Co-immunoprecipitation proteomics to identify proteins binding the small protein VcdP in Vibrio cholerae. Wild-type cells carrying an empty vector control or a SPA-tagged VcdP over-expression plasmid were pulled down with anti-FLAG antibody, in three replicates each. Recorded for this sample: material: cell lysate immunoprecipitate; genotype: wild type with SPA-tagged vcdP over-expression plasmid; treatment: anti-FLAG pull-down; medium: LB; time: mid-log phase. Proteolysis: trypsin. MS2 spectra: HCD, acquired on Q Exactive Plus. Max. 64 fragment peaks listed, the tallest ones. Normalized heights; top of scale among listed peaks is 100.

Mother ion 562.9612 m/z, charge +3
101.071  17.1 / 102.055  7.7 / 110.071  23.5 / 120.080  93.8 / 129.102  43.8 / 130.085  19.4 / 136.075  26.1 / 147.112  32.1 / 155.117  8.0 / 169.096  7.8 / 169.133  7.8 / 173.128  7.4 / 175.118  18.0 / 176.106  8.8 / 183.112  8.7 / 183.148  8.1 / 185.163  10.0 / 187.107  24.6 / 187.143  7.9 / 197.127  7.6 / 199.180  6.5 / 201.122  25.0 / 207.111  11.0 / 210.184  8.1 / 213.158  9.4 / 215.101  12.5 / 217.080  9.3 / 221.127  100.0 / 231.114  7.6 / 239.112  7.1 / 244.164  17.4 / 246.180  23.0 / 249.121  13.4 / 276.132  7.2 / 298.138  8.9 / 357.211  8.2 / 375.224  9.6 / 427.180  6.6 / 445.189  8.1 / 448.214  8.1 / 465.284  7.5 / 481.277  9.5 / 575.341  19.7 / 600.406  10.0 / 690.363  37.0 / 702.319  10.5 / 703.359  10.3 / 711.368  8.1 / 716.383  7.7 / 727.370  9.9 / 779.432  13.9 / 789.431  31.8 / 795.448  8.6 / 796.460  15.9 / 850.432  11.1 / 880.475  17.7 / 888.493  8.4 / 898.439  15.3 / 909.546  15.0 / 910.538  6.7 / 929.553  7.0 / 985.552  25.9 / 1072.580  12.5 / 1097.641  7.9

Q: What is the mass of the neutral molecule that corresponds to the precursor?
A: It is 1685.862 Da, since (m/z − 1.00728) × 3 gives that value.

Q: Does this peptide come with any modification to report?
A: None.

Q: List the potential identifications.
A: TFQTHSPVVDSIEVK
Confidence: 99%

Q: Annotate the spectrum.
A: 221.127: a2 | 120.080: imm F | 129.102: y1-H2O | 690.363: y6 | 147.112: y1 | 789.431: y7 | 985.552: y9 | 201.122: SI internal | 187.107: VD-CO internal | 110.071: imm H | 246.180: y2 | 575.341: y5 | 130.085: y1-NH3 | 101.071: imm Q | 898.439: b8 | 249.121: b2 | 215.101: VD internal | 1072.580: y10 | 702.319: b6 | 375.224: y3 | 183.112: SI-H2O internal | 888.493: y8 | 357.211: y3-H2O | 711.368: y13-NH3^2 | 445.189: DSIE internal | 169.133: PV-CO internal | 102.055: imm E | 197.127: PV internal | 231.114: b2-H2O | 173.128: SI-CO internal | 276.132: FQ internal | 239.112: TH internal

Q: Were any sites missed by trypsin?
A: Missed sites: 0.

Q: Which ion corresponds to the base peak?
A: The peak at m/z 221.127 is assigned to a2, which represents the first 2 residues (TF), charge 1+, minus CO.